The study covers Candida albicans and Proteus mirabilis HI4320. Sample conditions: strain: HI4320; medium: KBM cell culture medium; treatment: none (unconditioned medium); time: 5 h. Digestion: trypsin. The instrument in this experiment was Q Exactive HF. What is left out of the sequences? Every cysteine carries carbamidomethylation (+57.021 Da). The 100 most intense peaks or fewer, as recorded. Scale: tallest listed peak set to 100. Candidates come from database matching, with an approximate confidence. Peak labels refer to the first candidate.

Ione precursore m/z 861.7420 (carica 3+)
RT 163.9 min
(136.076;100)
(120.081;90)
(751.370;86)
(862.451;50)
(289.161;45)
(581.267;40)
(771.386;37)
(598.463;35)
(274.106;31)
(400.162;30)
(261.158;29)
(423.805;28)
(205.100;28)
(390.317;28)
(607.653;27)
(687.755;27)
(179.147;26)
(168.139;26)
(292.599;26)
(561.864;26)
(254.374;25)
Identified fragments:
120.081	immonium F
136.076	immonium Y
261.158	internal-IF
274.106	internal-SEG
289.161	y2
581.267	y4
751.370	y6
771.386	b8
Call: AALSEGLEVYGIFDGYM[+15.9949]GLYENR - possible
Observed mass: 2582.204 Da